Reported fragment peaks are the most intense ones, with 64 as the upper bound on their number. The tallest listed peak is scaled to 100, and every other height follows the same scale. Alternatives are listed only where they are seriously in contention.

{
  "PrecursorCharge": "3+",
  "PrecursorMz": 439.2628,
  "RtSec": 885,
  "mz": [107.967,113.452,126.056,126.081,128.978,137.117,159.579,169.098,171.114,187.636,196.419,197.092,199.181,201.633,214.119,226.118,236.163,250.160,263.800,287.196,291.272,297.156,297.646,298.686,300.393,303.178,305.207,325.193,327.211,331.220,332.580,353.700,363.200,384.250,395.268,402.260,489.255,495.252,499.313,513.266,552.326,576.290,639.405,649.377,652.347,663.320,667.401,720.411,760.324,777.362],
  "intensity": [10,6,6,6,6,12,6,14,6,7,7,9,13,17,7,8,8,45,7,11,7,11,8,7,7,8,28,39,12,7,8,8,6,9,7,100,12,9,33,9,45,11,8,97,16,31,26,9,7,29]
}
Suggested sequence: K[+8.0142]PAPPPAPPQATK[+8.0142]
Estimated confidence: very high, 99%
Precursor mass error: +2.7 ppm
Intensity explained: 64%
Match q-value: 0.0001
From protein: Zinc finger CCCH domain-containing protein 18 (ZC3H18, Q86VM9)
Species: Homo sapiens
Precursor neutral mass: 1314.767 Da
Stretches of unproven order: K1-A3, P9-Q10, A11-K13
Peak labels:
y1-H2O: 137.117
PA internal: 169.098
b4^2: 201.633
PQ internal: 226.118
b5^2: 250.160
b3-H2O: 287.196
PQA internal: 297.156
b6^2: 298.686
b3: 305.207
y6^2: 325.193
y3: 327.211
b4-H2O: 384.250
b4: 402.260
b5: 499.313
y5: 552.326
a7: 639.405
y6: 649.377
b7: 667.401
y7: 720.411

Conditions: Sample source (organism): Homo sapiens. Experimental condition: strain: MKN-74; material: cells; health: stomach cancer; fraction: fraction 7. enzyme=trypsin. The measurements used Q Exactive as the mass spectrometer and HCD for fragmentation.